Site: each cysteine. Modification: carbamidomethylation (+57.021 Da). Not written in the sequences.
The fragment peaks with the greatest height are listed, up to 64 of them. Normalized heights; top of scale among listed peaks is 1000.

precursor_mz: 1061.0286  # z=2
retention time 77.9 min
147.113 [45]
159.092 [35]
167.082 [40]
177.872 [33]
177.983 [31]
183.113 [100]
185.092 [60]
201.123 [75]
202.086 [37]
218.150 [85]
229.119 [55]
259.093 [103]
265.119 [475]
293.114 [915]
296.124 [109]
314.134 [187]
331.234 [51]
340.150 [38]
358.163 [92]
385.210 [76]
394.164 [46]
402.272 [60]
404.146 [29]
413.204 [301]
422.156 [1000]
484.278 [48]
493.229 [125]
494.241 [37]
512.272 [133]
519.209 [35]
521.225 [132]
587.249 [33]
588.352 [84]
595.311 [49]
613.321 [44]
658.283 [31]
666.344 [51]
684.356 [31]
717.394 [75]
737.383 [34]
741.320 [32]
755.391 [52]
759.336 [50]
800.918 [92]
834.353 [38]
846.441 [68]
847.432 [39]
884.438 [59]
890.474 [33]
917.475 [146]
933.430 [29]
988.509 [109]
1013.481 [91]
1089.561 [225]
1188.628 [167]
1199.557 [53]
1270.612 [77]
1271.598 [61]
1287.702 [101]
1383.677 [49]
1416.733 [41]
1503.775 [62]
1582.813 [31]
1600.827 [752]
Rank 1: YEEVPSEVVTAAEEWAIAK
Chance of being right: 99%
Other candidates: n/a
Chemical formula: C96H145N21O33; Precursor error: +5.3 ppm; Matched intensity: 84%; Order taken from the database: Y1-E2
Annotation: y(1) at 147.11, imm. W at 159.09, int(PS-H2O) at 167.08, int(PS) at 185.09, y(2)-NH3 at 201.12, y(2) at 218.15, int(EV) at 229.12, int(EE) at 259.09, a(2) at 265.12, b(2) at 293.11, int(PSE-H2O) at 296.12, int(PSE) at 314.13, y(3) at 331.23, int(EEV-H2O) at 340.15, int(EEV) at 358.16, a(3) at 394.16, y(4) at 402.27, b(3)-H2O at 404.15, int(EVPS) at 413.20, b(3) at 422.16, a(4) at 493.23, int(PSEVV) at 512.27, b(4) at 521.23, y(5) at 588.35, int(PSEVVT) at 613.32, y(6) at 717.39, y(15)^2 at 800.92, b(7) at 834.35, y(7) at 846.44, y(8) at 917.48, b(8) at 933.43, y(9) at 988.51, y(10) at 1089.56, y(11) at 1188.63, y(12) at 1287.70, y(13) at 1416.73, y(14) at 1503.78, y(15)-H2O at 1582.81, y(15) at 1600.83

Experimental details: The protease here was trypsin. Fragmented by HCD.